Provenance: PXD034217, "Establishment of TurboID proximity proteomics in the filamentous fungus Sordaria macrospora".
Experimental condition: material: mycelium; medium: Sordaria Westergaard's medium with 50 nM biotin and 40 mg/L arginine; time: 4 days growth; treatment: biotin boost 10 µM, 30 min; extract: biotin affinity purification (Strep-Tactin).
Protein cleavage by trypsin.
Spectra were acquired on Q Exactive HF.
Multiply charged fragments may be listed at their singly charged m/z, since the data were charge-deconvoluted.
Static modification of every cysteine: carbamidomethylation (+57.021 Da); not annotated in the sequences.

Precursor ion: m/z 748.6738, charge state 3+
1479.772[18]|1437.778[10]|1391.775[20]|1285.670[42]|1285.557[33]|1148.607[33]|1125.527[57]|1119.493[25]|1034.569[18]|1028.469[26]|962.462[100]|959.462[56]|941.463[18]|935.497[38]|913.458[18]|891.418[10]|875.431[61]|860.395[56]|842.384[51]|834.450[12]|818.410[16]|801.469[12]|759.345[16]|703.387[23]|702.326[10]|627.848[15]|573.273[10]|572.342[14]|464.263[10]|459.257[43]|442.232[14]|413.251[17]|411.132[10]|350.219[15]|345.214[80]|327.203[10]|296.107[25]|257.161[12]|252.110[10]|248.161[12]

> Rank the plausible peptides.
KAGGVCEGTVCYSGDMLNPTK
Assignment confidence: confident, 99%

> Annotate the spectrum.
{"y9": 962.46, "y3": 345.21, "y8": 875.43, "y10": 1125.53, "b9": 860.40, "b10": 959.46, "b9-H2O": 842.38, "y4": 459.26, "y11": 1285.56, "b11": 1119.49, "y6": 703.39, "b5": 413.25, "y7": 818.41, "b8": 759.35, "y4-NH3": 442.23, "y5": 572.34, "b3": 257.16, "y2": 248.16, "y3-H2O": 327.20, "internal-CYS": 411.13, "b7": 702.33}